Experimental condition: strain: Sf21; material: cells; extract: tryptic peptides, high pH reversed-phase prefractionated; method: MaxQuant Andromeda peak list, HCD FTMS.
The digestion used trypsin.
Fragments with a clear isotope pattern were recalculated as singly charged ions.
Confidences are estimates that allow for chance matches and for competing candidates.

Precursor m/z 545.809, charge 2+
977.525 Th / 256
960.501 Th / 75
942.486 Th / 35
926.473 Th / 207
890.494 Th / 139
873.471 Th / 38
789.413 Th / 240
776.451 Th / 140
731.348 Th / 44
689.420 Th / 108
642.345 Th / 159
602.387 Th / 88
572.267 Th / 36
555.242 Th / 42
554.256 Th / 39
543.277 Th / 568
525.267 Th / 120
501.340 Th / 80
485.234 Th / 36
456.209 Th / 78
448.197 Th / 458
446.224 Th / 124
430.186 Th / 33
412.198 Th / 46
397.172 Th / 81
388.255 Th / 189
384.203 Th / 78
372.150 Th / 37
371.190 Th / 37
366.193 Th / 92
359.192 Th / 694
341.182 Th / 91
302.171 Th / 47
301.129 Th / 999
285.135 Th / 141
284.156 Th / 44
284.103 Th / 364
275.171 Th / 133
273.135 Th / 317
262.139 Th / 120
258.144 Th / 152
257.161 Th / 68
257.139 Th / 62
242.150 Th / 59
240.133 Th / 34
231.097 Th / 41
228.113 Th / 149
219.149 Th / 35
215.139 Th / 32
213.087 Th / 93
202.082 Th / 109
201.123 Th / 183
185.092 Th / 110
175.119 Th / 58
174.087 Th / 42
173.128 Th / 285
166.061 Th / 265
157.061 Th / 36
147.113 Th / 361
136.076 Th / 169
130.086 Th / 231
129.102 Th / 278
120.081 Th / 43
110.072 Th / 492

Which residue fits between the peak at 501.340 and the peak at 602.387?
Between the peaks lies a gap of 101.047, matching threonine (T), for which the residue mass is 101.048.

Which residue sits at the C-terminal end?
Lysine, i.e. K.

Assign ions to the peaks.
147.11 (y(1)), 173.13 (a(2)), 129.10 (y(1)-H2O), 977.53 (y(9)), 130.09 (y(1)-NH3), 388.26 (y(3)), 201.12 (b(2)), 258.14 (y(2)-NH3), 776.45 (y(7)), 890.49 (y(8)), 275.17 (y(2)), 689.42 (y(6)), 602.39 (y(5)), 501.34 (y(4)), 960.50 (y(9)-NH3), 257.16 (y(2)-H2O), 302.17 (int. STL), 873.47 (y(8)-NH3), 572.27 (b(6)-H2O)

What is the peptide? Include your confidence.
{"ISNSSTLLQK": "99%"}